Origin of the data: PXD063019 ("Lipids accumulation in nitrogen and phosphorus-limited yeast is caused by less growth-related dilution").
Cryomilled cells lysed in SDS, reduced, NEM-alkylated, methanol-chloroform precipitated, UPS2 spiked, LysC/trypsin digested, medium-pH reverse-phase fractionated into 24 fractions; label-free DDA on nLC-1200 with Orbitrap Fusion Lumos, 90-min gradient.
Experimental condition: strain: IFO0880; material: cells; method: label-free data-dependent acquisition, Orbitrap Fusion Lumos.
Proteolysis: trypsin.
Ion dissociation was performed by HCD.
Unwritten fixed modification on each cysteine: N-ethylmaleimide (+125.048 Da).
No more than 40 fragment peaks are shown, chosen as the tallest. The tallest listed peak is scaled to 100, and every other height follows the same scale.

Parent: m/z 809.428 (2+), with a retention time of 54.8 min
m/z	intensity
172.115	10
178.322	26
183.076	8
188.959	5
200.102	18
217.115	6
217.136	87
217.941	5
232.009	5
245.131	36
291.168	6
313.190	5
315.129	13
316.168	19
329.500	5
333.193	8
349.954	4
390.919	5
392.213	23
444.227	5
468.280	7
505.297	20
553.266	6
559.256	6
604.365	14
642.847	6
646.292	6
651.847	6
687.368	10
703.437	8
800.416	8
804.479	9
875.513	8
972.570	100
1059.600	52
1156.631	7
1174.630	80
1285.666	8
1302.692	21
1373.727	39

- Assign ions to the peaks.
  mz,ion
291.17,y3 +GSK
392.21,y4 +T
505.30,y5 +I
604.37,y6 +V
703.44,y7 +V
804.48,y8 +T
875.51,y9 +A
972.57,y10 +P
1059.60,y11 +S
1174.63,y12 +D
1302.69,y13 +Q
651.85,y13++
1373.73,y14 +A
687.37,y14++
245.13,b2 +MI
316.17,b3 +A
444.23,b4 +Q
559.26,b5 +D
646.29,b6 +S
217.12,y2-NH3
1285.67,y13-NH3
642.85,y13-H2O++
217.14,a2
800.42,p-H2O++
200.10,internal AQ
315.13,internal AQD
468.28,internal PATVV

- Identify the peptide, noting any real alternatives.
  MIAQDSPATVVITGSK - 99%

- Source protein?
  Short-chain dehydrogenase (FGENESH: predicted gene_3.544, A0A0K3CC86, Rhodotorula toruloides), residues 141 to 156.

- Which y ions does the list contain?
  y3, y4, y5, y6, y7, y8, y9, y10, y11, y12, y13 and y14.

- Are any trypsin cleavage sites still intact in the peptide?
  It has none.